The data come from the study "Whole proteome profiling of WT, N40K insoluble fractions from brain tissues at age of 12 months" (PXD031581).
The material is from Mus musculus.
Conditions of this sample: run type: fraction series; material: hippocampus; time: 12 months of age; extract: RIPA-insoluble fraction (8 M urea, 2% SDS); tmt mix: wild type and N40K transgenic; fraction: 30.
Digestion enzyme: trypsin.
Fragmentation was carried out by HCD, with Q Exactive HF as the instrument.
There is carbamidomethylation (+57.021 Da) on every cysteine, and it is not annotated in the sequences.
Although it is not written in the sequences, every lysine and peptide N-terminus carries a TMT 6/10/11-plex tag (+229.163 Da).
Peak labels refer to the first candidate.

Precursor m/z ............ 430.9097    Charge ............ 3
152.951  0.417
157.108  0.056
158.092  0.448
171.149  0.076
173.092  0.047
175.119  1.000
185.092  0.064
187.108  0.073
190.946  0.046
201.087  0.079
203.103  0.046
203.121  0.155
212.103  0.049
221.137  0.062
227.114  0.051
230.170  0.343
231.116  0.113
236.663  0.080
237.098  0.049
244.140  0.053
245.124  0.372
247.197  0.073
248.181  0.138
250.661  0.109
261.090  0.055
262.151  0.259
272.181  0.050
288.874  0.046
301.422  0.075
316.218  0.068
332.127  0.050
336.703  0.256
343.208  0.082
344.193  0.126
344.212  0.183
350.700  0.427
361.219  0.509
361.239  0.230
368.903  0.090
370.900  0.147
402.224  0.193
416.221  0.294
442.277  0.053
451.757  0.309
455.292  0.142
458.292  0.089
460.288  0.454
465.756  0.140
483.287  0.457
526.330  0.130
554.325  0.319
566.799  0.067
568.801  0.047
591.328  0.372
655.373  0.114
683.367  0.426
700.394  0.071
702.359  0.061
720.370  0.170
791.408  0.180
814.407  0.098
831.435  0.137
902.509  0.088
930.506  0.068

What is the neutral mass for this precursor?
1289.707 Da, from (m/z − 1.00728) × 3.

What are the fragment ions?
y1 +R at 175.119, y2 +S at 262.151, y3 +V at 361.219, y4 +V at 460.288, y5 +M at 591.328, y6 +E at 720.370, y7 +A at 791.408, b1 +N at 344.212, b2++ +R at 250.661, b4 +AE at 700.394, b4++ at 350.700, b5 +M at 831.435, b5++ at 416.221, b6 +V at 930.506, b6++ at 465.756, y1-H2O at 157.108, y1-NH3 at 158.092, y2-H2O at 244.140, y2-NH3 at 245.124, y3-H2O at 343.208, y3-NH3 at 344.193, y4-H2O at 442.277, y6-H2O at 702.359, b2-NH3 at 483.287, b3-NH3 at 554.325, b4-NH3 at 683.367, b5-NH3 at 814.407, a1 at 316.218, a6 at 902.509, int. AE-CO at 173.092, int. VS at 187.108, int. AE at 201.087, int. MV-CO at 203.121, int. MV at 231.116, int. EM at 261.090, int. AEM at 332.127, intact tag at 230.170

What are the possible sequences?
NRAEMVVSR
ID confidence: 0.99

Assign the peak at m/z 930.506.
The peak at m/z 930.506 is assigned to b6, which represents the first 6 residues (NRAEMV), charge 1+.

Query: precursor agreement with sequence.
Calculated m/z: 430.9098; error: -0.3 ppm.